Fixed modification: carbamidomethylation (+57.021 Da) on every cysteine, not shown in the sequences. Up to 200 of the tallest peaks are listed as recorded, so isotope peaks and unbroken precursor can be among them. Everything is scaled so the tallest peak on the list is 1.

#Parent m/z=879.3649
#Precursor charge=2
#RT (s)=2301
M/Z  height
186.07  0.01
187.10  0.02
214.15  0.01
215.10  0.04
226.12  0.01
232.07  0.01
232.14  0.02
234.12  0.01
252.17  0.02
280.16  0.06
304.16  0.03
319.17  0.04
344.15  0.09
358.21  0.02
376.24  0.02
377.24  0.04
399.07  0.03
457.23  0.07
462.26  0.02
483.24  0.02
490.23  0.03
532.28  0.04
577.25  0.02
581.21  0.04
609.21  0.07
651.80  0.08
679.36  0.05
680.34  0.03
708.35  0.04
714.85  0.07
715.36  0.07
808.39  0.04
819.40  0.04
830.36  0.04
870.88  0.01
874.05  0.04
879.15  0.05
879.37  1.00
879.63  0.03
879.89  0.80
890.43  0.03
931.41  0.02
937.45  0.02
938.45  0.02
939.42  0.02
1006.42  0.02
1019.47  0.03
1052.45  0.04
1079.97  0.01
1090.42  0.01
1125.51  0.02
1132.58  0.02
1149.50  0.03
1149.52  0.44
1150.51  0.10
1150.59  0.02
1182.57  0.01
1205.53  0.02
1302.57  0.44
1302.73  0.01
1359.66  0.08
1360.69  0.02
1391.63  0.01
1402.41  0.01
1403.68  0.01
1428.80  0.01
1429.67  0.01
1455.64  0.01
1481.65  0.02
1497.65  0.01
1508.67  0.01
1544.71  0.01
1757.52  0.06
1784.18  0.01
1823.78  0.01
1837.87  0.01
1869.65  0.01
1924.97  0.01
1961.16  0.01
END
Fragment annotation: y2 = 232.14, y3 = 319.17, b3 = 399.07, y6 = 532.28, b5 = 609.21, y7 = 679.36, y13++ = 680.34, y14-H3PO4++ = 714.85, y8 = 808.39, p-H3PO4++ = 830.36, y9 = 937.45, y10 = 1052.45, y11 = 1149.52, y13 = 1359.66, y14-H2O = 1508.67
Best hit: ACS[+79.9663]PLPDEEFAAASGR, very strong
Modifications: phosphorylation on S3 | Calculated mass: 1756.7128 Da | Precursor mass error: +1.4 ppm | Share of listed intensity explained: 21% | Bonds covered: 9 of 15 | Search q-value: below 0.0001 | Measured neutral mass: 1756.715 Da | Residues whose order the peaks leave open: A1-S3, P4-L5, G15-R16

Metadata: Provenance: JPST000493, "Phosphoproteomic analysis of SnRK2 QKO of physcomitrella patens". Sample conditions: organism: Physcomitrella patens. Digested with trypsin. MS instrument: TripleTOF 5600.